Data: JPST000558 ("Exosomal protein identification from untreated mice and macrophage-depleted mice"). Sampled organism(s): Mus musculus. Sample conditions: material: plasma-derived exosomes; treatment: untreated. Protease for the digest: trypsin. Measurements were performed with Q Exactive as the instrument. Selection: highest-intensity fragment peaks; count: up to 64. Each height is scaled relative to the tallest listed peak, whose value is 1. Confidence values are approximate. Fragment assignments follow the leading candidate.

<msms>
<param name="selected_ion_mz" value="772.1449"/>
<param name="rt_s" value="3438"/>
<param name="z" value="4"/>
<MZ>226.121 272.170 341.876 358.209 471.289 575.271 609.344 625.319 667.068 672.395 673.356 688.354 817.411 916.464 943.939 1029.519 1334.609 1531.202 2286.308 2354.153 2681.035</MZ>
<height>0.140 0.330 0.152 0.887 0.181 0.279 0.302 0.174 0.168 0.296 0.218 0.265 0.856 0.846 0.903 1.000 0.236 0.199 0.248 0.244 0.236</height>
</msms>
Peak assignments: y_2 272.170, y_5 575.271, b_5 609.344, y_6 688.354, y_7 817.411, y_8 916.464, b_16^2 943.939
Peptide candidates:
* RTTLHPLYNPSTFENDLGLVELSESPR (90%)
Formula: C136H213N37O45
Bond coverage: 7 of 26
Source protein: Mannan-binding lectin serine protease 1 (Masp1, P98064)
Protein's organism: Mus musculus
Neutral mass: 3084.550 Da
Order not shown by the fragments: R1-H5, P6-D16, L17-L19, S23-S25, P26-R27